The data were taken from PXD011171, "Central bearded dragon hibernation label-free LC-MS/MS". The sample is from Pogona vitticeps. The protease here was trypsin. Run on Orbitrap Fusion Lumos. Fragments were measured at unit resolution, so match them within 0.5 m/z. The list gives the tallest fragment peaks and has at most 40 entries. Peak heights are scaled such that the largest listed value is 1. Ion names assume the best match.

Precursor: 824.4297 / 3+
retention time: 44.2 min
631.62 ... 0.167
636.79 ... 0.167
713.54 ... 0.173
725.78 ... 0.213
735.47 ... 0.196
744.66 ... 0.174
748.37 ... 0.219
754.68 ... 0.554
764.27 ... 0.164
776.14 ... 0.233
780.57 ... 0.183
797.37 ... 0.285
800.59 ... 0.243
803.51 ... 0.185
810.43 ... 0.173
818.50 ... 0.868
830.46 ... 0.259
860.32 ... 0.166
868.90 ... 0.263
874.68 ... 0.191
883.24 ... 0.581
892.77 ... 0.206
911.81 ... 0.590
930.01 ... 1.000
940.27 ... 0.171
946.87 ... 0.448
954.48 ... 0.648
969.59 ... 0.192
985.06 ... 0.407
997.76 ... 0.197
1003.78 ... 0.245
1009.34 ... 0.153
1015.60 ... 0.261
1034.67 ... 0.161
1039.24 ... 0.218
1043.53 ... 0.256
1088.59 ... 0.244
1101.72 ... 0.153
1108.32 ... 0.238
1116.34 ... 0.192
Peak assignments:
818.50 → y8
930.01 → y18++
1108.32 → y21++ +ENI
1043.53 → y20++ or y11-H2O
Candidate: AGQENIPISKRDTAGDASESALLK (0.60)